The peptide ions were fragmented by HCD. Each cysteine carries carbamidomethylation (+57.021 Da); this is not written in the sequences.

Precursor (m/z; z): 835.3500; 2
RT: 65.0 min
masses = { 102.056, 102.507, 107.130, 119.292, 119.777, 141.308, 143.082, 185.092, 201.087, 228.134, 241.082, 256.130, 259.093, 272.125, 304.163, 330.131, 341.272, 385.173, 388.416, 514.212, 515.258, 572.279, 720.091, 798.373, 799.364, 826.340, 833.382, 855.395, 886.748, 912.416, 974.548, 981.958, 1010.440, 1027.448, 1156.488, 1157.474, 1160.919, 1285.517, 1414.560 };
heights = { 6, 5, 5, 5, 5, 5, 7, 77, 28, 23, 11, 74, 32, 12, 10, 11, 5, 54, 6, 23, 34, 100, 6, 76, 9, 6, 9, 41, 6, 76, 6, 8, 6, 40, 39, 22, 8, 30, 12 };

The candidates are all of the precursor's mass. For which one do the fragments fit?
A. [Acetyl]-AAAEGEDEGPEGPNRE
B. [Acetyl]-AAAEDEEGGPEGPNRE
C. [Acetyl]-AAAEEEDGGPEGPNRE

C, i.e. [Acetyl]-AAAEEEDGGPEGPNRE.

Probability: 0.99
Explained peaks: 102.056 E immonium | 143.082 internal AA | 185.092 b2+ | 201.087 internal AE | 228.134 a3+ | 241.082 internal EE-H2O | 256.130 b3+ | 259.093 internal EE | 272.125 internal AAE | 304.163 y2+ | 330.131 internal AEE | 385.173 b4+ | 514.212 b5+ | 515.258 y4+ | 572.279 y5+ | 798.373 y7+ | 826.340 precursor-H2O++ | 855.395 y8+ | 912.416 y9+ | 1027.448 y10+ | 1156.488 y11+ | 1285.517 y12+ | 1414.560 y13+